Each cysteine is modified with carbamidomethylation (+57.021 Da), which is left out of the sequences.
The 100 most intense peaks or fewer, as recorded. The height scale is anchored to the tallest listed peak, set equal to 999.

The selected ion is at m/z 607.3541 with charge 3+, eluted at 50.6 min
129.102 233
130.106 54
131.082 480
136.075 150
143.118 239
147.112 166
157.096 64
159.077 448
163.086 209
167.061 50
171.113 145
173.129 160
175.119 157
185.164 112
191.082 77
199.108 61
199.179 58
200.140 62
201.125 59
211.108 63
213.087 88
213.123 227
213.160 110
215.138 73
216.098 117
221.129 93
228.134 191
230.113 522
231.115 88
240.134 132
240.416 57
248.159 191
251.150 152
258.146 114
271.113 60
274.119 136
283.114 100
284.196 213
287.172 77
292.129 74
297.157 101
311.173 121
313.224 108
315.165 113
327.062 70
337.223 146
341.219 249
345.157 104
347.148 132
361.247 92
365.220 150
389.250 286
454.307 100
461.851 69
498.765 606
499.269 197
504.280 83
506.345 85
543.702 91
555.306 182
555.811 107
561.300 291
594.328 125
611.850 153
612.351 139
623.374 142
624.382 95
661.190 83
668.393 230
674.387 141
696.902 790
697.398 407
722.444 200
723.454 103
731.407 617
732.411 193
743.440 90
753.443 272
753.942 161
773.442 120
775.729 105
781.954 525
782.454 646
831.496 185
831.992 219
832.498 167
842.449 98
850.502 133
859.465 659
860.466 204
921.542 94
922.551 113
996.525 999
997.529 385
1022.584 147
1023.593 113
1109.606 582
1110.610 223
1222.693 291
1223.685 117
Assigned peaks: [(175.119, "y1 +R"), (389.250, "y3 +TI"), (504.280, "y4 +D"), (561.300, "y5 +G"), (674.387, "y6 +L"), (731.407, "y7 +G"), (859.465, "y8 +Q"), (996.525, "y9 +H"), (498.765, "y9++"), (1109.606, "y10 +L"), (555.306, "y10++"), (1222.693, "y11 +I"), (611.850, "y11++"), (668.393, "y12++ +I"), (696.902, "y13++ +G"), (753.443, "y14++ +L"), (781.954, "y15++ +G"), (831.496, "y16++ +V"), (159.077, "b2 +SA"), (258.146, "b3 +V"), (315.165, "b4 +G"), (842.449, "y8-NH3"), (773.442, "y15-NH3++"), (240.134, "b3-H2O"), (297.157, "b4-H2O"), (131.082, "a2"), (287.172, "a4"), (129.102, "int(VG-CO)"), (143.118, "int(AV-CO)"), (157.096, "int(VG)"), (171.113, "int(AV)"), (215.138, "int(TI)"), (228.134, "int(AVG)"), (251.150, "int(LH)"), (284.196, "int(LGI)"), (341.219, "int(AVGL)"), (130.106, "int(VG-CO) 13C"), (499.269, "y9++ 13C"), (555.811, "y10++ 13C"), (612.351, "y11++ 13C"), (697.398, "y13++ 13C"), (732.411, "y7 13C"), (753.942, "y14++ 13C"), (782.454, "y15++ 13C"), (831.992, "y16++ 13C"), (832.498, "y16++ 13C2"), (860.466, "y8 13C"), (997.529, "y9 13C"), (1110.610, "y10 13C")]
Peptide: SAVGLGIILHQGLGDTIR - 99%
PTMs: none; Calculated mass: 1819.0316 Da; Precursor error: +4.9 ppm; Cleavages seen: 15 of 17; Source protein: 4-hydroxy-3-methylbut-2-en-1-yl diphosphate synthase (flavodoxin) (ispG, B0MD55); Position in protein: 215-232; Organism: Anaerostipes caccae; Order not shown by the fragments: S1-A2, T16-I17

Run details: Organisms in this study: Anaerostipes caccae and Pseudoramibacter alactolyticus. Recorded for this sample: material: cells; time: mid-exponential phase. Proteolytic enzyme: trypsin. Acquisition: HCD on Q Exactive.